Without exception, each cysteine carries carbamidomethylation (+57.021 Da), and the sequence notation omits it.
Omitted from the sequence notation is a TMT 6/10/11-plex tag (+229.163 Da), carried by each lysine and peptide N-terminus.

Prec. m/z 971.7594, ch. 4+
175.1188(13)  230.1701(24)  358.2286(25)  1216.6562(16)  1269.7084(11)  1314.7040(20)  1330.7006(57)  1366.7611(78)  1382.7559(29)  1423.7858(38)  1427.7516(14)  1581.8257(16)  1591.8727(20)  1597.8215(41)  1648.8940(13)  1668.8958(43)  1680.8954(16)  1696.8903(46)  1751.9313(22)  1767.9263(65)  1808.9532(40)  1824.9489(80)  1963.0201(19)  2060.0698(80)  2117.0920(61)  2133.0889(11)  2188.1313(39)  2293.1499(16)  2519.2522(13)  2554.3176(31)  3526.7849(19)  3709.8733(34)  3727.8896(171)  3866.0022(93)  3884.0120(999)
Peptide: GAP(ox)GEKGEGGP(ox)P(ox)GVAGPP(ox)GGSGPAGPP(ox)GPQGVKGER
Assignment confidence: outside chance, 35%
Ions assigned:
ion	m/z
y1	175.1188
cleaved tag	230.1701
b2	358.2286
y10	1269.7084
b10	1314.7040
y11	1366.7611
y12	1423.7858
b11	1427.7516
y14	1591.8727
b13	1597.8215
y15	1648.8940
a14	1668.8958
b14	1696.8903
b15	1767.9263
b16	1824.9489
y19	1963.0201
y20	2060.0698
y21	2117.0920
y22	2188.1313
b22	2293.1499
y34	3526.7849
b35	3709.8733
p	3884.0120

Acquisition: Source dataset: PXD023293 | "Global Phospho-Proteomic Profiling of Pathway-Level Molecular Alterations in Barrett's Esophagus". The sample originates from Homo sapiens. Digestion was done with trypsin. MS/MS acquired on Q Exactive HF-X. The peak lists were processed by MaxQuant, which moves fragments of known charge to their 1+ m/z.